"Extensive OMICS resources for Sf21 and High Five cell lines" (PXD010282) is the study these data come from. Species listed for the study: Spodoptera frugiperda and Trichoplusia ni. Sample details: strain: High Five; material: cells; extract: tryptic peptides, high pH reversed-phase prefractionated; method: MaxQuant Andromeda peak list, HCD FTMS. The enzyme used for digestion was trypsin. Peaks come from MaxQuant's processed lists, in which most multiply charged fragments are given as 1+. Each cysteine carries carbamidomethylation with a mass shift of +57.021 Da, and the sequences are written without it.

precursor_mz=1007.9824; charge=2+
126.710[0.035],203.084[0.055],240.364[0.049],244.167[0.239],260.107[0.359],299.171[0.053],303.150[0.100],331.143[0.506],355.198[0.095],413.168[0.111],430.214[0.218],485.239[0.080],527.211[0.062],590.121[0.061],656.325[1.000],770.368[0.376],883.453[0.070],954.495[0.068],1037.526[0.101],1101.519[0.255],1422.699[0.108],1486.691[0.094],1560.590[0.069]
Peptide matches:
  GAMAVVDGNVM(ox)AINPGEEPK (99%)
Chemical formula: C84H139N23O30S2 | Precursor mass error: +0.1 ppm | Share of listed intensity explained: 89% | Cleavages seen: 10 of 19 | Observed mass: 2013.950 Da
Assigned peaks:
126.710[0.035] unassigned,203.084[0.055] internal-AM,240.364[0.049] unassigned,244.167[0.239] y2,260.107[0.359] b3,299.171[0.053] internal-AIN,303.150[0.100] a4,331.143[0.506] b4,355.198[0.095] y3-18,413.168[0.111] internal-PGEE,430.214[0.218] b5,485.239[0.080] unassigned,527.211[0.062] unassigned,590.121[0.061] unassigned,656.325[1.000] y6,770.368[0.376] y7,883.453[0.070] y8,954.495[0.068] y9,1037.526[0.101] y10-64,1101.519[0.255] y10,1422.699[0.108] unassigned,1486.691[0.094] y14,1560.590[0.069] unassigned